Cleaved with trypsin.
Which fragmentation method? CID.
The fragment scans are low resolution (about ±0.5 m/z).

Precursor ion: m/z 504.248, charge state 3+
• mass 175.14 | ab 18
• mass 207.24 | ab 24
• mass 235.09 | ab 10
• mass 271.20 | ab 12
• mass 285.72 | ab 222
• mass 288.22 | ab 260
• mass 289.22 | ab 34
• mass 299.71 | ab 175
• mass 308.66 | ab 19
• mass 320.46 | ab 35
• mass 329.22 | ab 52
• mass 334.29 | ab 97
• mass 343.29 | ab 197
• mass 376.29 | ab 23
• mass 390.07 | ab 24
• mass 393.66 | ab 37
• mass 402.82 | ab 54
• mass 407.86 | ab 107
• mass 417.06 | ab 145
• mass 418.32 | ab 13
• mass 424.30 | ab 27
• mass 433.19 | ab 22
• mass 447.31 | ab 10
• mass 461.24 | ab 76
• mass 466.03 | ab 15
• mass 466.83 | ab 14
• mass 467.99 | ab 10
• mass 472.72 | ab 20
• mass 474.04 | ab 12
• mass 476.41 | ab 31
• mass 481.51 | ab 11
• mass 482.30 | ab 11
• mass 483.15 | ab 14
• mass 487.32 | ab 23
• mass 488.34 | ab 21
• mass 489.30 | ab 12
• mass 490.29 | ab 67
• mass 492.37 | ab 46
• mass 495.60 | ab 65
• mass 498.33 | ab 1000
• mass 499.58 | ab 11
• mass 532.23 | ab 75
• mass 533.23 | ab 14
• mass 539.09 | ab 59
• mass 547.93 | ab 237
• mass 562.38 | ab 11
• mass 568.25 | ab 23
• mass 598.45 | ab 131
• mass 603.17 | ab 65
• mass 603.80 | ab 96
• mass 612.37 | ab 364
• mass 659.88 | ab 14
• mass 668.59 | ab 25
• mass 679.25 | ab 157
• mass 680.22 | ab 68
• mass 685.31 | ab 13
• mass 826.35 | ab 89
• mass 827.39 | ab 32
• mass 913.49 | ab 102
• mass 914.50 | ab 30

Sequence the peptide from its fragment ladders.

Precursor m/z = 504.248, charge = 3+, neutral mass = 1509.722 Da.

y ladder (C-terminus first), start = water + proton (19.018):
y2 288.22: +269.20 = tentatively L/I + R, order unknown
y4 532.23: +244.01 = tentatively D + E, or F + P, or L/I + M, or M(+15.99) + P, order unknown
y5 679.25: +147.02 = F
y6 826.35: +147.10 = F
y7 913.49: +87.14 = S
From the last y ion to the intact peptide (MH+): 597.24 = a gap that this step does not resolve

b series from the N-terminal end, starting value H+ (1.007):
b1 390.07: +389.06 = C(+57.02) with the terminal +229.16
b2 461.24: +71.17 = A
b3 598.45: +137.21 = H

Together the steps give [TMT6plex]-C[Carbamidomethyl]AHSFF{244.01}{269.20}, with each open stretch written as its mass.

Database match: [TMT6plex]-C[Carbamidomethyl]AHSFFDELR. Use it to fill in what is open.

- DE: calculated 244.070, observed 244.01
- LR: calculated 269.185, observed 269.20
The peptide's calculated mass is 1509.724 Da.

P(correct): 0.99
Ion assignments: 288.22 -> y2 | 299.71 -> b3^2 | 334.29 -> b4-H2O^2 | 343.29 -> b4^2 | 390.07 -> b1 | 407.86 -> b5-H2O^2 | 417.06 -> y3 or b5^2 | 433.19 -> a2 | 461.24 -> b2 | 490.29 -> b6^2 | 498.33 -> parent-H2O^3 | 532.23 -> y4 | 533.23 -> y4 isotope | 547.93 -> b7^2 | 598.45 -> b3 | 612.37 -> b8^2 | 679.25 -> y5 | 680.22 -> y5 isotope | 826.35 -> y6 | 827.39 -> y6 isotope | 913.49 -> y7 | 914.50 -> y7 isotope